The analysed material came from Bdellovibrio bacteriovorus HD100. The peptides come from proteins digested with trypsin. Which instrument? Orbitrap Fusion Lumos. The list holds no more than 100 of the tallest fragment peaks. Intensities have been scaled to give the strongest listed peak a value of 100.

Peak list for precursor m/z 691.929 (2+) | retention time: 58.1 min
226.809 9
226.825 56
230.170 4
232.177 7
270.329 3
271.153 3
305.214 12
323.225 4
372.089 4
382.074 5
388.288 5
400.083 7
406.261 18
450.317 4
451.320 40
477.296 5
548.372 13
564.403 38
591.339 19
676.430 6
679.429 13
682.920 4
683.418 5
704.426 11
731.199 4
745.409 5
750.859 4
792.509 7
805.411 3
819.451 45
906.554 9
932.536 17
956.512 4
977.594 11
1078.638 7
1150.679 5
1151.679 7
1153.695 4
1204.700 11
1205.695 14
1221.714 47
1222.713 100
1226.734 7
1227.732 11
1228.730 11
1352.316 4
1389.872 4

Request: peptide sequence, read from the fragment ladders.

Converting the precursor at m/z 691.929 (2+) to neutral mass gives 1381.843 Da.

y series from the C-terminal end, starting value H2O + H+ (19.018):
y1 451.320: +432.302 = K(+304.21)
y2 564.403: +113.083 = L/I
y3 679.429: +115.026 = D
y4 792.509: +113.080 = L/I
y5 906.554: +114.045 = N
y6 977.594: +71.040 = A
MH+ exceeds the last y ion by 405.26, corresponding to T with the terminal +304.21

Starting from a proton (1.007), the b series reads from the N-terminus:
b1 406.261: +405.254 = T with the terminal +304.21
b2 477.296: +71.035 = A
b3 591.339: +114.043 = N
b4 704.426: +113.087 = L/I
b5 819.451: +115.025 = D
b6 932.536: +113.085 = L/I
Last b ion to MH+ minus water: 432.30 = K(+304.21)

Answer: the peptide is [TMTpro]-TANLDLK[TMTpro], with calculated mass 1381.843 Da. The masses do not tell L from I, so that choice is not read from the ladders.

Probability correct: 0.99
Ion assignments:
819.45	b5
451.32	y1
564.40	y2
591.34	b3
406.26	b1
932.54	b6
679.43	y3
305.21	tag ion
977.59	y6
704.43	b4
906.55	y5
792.51	y4
676.43	a4
683.42	precursor-NH3^2
477.30	b2
682.92	precursor-H2O^2